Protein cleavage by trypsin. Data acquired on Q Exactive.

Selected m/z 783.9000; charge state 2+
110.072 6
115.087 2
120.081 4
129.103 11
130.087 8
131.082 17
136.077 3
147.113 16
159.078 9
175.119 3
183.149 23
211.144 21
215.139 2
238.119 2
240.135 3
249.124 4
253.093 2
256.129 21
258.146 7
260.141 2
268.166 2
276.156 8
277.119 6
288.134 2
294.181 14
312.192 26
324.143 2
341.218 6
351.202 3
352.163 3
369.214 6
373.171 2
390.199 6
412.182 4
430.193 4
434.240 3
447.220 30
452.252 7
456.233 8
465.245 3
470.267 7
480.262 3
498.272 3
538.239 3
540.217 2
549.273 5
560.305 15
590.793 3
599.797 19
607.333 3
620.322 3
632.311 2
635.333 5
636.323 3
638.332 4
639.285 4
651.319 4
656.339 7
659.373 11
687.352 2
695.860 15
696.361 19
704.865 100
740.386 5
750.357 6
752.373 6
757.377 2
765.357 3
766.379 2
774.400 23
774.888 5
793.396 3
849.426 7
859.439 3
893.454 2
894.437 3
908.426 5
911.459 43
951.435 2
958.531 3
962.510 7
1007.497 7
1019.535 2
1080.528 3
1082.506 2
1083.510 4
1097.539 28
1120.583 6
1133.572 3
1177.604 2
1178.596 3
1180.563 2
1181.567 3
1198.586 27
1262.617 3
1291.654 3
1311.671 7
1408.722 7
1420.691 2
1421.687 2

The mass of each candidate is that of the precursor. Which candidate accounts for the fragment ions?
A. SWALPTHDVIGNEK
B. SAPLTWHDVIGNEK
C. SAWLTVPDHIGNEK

Best fit: B

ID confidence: secure
Annotation:
ion	m/z
imm(H)	110.07
y1-H2O	129.10
y1-NH3	130.09
a2	131.08
y1	147.11
b2	159.08
internal PL-CO	183.15
internal PL	211.14
internal LT	215.14
b3-H2O	238.12
internal HD	253.09
b3	256.13
y2-H2O	258.15
internal TW-CO	260.14
y2	276.16
internal TW	288.13
internal PLT-H2O	294.18
internal PLT	312.19
internal WH	324.14
a4	341.22
b4-H2O	351.20
internal HDV	352.16
b4	369.21
y3-NH3	373.17
y3	390.20
y4-NH3	430.19
y4	447.22
b5-H2O	452.25
y8²⁺	456.23
internal HDVI	465.25
b5	470.27
internal PLTW	498.27
internal WHDV	538.24
internal TWHD	540.22
y9²⁺	549.27
y5	560.31
y10-H2O²⁺	590.79
y10²⁺	599.80
internal PLTWH	635.33
b6-H2O	638.33
b6	656.34
y6	659.37
y12-H2O²⁺	695.86
y12-H2O²⁺ 13C	696.36
y12²⁺	704.87
y13²⁺	740.39
internal PLTWHD	750.36
y7-NH3	757.38
y7	774.40
parent-H2O²⁺	774.89
b7	793.40
y8-H2O	893.45
y8-NH3	894.44
b8	908.43
y8	911.46
b9	1007.50
y9	1097.54
b10	1120.58
b11	1177.60
y10-NH3	1181.57
y10	1198.59
b12	1291.65
y11	1311.67
y12	1408.72
b13	1420.69
b13 13C	1421.69